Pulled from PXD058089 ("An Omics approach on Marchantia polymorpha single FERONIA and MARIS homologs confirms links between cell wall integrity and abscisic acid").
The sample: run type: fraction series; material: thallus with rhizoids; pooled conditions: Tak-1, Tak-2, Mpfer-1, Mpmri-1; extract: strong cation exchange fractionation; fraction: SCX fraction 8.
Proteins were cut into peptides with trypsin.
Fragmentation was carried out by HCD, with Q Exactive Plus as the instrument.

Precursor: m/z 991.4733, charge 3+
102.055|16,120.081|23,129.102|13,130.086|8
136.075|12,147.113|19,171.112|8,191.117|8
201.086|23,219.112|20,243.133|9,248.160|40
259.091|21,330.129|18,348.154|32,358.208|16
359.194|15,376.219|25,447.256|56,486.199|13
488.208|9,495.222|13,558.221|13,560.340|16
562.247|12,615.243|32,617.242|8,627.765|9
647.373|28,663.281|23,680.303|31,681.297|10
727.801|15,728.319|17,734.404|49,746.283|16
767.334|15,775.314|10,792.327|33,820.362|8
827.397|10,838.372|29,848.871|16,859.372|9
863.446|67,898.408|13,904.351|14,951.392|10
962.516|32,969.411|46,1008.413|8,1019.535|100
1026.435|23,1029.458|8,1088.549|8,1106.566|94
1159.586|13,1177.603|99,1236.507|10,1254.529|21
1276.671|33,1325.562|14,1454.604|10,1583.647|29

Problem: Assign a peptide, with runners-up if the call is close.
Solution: FAEFGQSAMGPMAEELVASGVESSIAQTK 99%

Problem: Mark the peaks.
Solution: {"102.055": "Imm-E", "120.081": "Imm-F", "129.102": "y1-H2O", "130.086": "y1-NH3", "147.113": "y1", "171.112": "int VA", "191.117": "a2", "201.086": "int AE", "219.112": "b2", "243.133": "int EL", "248.160": "y2", "259.091": "int EE", "330.129": "int AEE", "348.154": "b3", "358.208": "y3-H2O", "359.194": "y3-NH3", "376.219": "y3", "447.256": "y4", "495.222": "b4", "558.221": "int PMAEE", "560.340": "y5", "647.373": "y6", "663.281": "b6-NH3", "680.303": "b6", "734.404": "y7", "767.334": "b7", "820.362": "b8-H2O", "838.372": "b8", "863.446": "y8", "962.516": "y9", "969.411": "b9", "1019.535": "y10", "1026.435": "b10", "1088.549": "y11-H2O", "1106.566": "y11", "1159.586": "y12-H2O", "1177.603": "y12", "1236.507": "b12-H2O", "1254.529": "b12", "1276.671": "y13", "1325.562": "b13", "1454.604": "b14", "1583.647": "b15"}

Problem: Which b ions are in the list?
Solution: b2, b3, b4, b6, b7, b8, b9, b10, b12, b13, b14 and b15.